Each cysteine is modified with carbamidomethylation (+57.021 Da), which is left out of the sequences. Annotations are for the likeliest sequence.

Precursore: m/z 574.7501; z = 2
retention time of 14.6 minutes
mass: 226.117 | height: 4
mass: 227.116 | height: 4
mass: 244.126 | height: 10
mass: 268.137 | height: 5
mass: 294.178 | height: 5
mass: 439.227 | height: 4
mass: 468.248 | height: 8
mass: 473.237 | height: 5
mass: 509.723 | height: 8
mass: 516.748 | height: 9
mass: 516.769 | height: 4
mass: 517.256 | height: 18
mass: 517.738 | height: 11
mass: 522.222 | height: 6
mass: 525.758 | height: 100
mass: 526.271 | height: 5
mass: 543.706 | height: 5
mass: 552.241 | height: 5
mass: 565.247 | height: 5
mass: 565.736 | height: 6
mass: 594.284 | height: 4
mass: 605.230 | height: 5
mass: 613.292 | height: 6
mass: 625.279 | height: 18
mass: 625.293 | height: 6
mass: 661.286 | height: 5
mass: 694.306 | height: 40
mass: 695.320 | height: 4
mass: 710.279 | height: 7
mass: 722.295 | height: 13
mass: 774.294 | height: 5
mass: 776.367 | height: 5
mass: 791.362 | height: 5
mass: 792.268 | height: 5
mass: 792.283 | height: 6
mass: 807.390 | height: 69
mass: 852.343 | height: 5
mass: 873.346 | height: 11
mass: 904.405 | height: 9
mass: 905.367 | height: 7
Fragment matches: y3 +YEK at 439.227 | y5 +GE at 625.279 | y6 +S[Phospho] at 792.283 | y7 +L at 905.367 | b2 +DK at 244.126 | b6 at 710.279 | b7 +Y at 873.346 | y6-H3PO4 at 694.306 | y7-H3PO4 at 807.390 | y8-H3PO4++ at 468.248 | b2-H2O at 226.117 | b8-H3PO4 at 904.405 | precursor-H3PO4++ at 525.758 | precursor-H2O++ at 565.736
Interpretation: DKLS[Phospho]GEYEK (0.99)
Modified residues: phosphorylation on S4 | Elemental formula: C46H74N11O21P | Precursor error: +5.1 ppm | Share of listed intensity explained: 65% | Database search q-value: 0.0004 | Protein: Heat shock 70 kDa protein 4 (HSPA4, P34932) | Measured neutral mass: 1147.486 Da

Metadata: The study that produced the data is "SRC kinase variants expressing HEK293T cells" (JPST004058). The origin of the sample is Homo sapiens. For digestion, trypsin was used.